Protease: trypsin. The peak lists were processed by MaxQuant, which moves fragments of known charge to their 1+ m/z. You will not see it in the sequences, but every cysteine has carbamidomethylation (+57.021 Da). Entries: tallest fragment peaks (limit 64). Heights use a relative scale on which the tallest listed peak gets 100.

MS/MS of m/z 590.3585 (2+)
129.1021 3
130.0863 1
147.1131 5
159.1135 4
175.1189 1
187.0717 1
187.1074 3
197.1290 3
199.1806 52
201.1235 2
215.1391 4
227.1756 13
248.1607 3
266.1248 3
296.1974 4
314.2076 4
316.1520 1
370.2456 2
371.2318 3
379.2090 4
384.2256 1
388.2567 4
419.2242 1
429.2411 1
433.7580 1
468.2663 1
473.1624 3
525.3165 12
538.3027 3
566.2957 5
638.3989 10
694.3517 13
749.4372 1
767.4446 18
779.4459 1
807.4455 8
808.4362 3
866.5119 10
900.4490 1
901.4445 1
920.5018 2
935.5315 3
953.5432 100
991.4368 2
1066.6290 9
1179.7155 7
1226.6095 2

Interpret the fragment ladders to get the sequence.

Charge 2+ and m/z 590.3585 put the neutral mass of the precursor at 1178.702 Da.

y series, C-terminal end first, starting from the mass of water plus a proton (19.018):
y1 147.1131: +128.0953 = K
y3 388.2567: +241.1436 = a gap, perhaps L/I + Q
y4 525.3165: +137.0598 = H
y5 638.3989: +113.0824 = L/I
y6 767.4446: +129.0457 = E
y7 866.5119: +99.0673 = V
y8 953.5432: +87.0313 = S
y9 1066.6290: +113.0858 = L/I
From the end of the y ladder to the whole peptide (MH+): 113.08 = L/I

b series, read from the N-terminus, beginning at a proton (1.007):
b2 227.1756: +226.1683 = tentatively L/I + L/I
b3 314.2076: +87.0320 = S

These singly charged ions give only part of the sequence: LLSVELH<gap 241.1436>K. L is written for L/I.

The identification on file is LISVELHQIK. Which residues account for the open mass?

241.1436: QI, 241.143 by calculation
Peptide mass: 1178.702 Da (calculated).

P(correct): 0.99
Labelled peaks: 953.54 (y8); 199.18 (a2); 767.44 (y6); 227.18 (b2); 525.32 (y4); 866.51 (y7); 638.40 (y5); 1066.63 (y9); 1179.72 (prec); 147.11 (y1); 159.11 (int. SV-CO); 379.21 (int. LHQ); 314.21 (b3); 296.20 (b3-H2O); 388.26 (y3); 129.10 (y1-H2O); 371.23 (y3-NH3); 935.53 (y8-H2O); 187.11 (int. SV); 266.12 (int. HQ); 370.25 (y3-H2O); 201.12 (int. IS); 433.76 (y7^2); 316.15 (int. SVE); 130.09 (y1-NH3); 384.23 (y6^2); 749.44 (y6-H2O); 468.27 (y8-H2O^2)